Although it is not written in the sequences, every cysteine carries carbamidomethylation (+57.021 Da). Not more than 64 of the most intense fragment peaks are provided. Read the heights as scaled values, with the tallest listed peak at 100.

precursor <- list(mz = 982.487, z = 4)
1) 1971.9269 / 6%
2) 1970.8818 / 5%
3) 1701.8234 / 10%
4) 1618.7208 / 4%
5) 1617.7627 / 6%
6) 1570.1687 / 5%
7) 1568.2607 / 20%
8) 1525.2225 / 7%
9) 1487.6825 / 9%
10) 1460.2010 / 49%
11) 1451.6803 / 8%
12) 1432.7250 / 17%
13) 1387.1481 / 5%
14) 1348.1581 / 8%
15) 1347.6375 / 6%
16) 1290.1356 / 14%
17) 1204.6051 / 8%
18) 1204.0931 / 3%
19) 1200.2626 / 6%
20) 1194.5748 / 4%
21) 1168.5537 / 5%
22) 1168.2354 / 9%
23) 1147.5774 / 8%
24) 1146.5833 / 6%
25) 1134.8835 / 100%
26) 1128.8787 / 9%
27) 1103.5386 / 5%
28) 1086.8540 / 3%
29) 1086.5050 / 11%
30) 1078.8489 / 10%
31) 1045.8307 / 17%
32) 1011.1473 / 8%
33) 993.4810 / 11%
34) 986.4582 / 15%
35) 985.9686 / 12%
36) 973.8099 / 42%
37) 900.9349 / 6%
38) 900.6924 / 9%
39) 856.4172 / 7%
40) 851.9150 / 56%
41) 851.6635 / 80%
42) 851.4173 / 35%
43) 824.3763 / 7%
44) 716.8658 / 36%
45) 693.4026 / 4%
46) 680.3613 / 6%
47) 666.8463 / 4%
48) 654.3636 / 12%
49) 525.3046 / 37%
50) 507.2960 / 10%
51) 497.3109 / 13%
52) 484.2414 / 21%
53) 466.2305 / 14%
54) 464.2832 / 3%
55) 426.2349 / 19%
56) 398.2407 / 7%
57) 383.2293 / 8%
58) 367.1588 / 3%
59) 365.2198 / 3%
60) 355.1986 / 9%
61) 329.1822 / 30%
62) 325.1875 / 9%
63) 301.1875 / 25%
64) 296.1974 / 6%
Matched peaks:
- y4, 507.2960
- y5, 654.3636
- y7, 856.4172
- y8, 993.4810
- y12, 1432.7250
- y12++, 716.8658
- y19++, 1146.5833
- y20++, 1204.0931
- y22++, 1290.1356
- y23++, 1347.6375
- y25++, 1460.2010
- y25+++, 973.8099
- y27++, 1568.2607
- y27+++, 1045.8307
- y28++, 1617.7627
- y28+++, 1078.8489
- y30++, 1701.8234
- y30+++, 1134.8835
- y32+++, 1200.2626
- b4, 329.1822
- b5, 426.2349
- b6, 525.3046
- b8, 693.4026
- y9-H2O, 1103.5386
- y25-NH3++, 1451.6803
- b17-NH3, 1618.7208
- a4, 301.1875
- a5, 398.2407
- a6, 497.3109
- int(GAPV), 325.1875
- int(PAVS), 355.1986
- int(APVP), 365.2198
- int(PAVSE), 484.2414
- y20++ isotope, 1204.6051
First choice: VTGAPVPAVSEPQDGDDFQSRILDTPLQHSDFFNVK
Confidence: probable
Alternatives: none close
Theoretical neutral mass: 3925.9123 Da | Share of listed intensity explained: 61% | Bond coverage: 15 of 35 | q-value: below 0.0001 | Measured neutral mass: 3925.919 Da | Residues whose order the peaks leave open: V1-A4, P7-A8, S10-E11, P12-Q13, G15-D16, F18-D24, T25-Q28, S30-D31, F33-K36

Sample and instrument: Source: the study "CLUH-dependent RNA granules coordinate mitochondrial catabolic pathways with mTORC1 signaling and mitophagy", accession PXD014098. Material from Mus musculus was analysed. Protease: trypsin. Instrument = Q Exactive; fragmentation = HCD.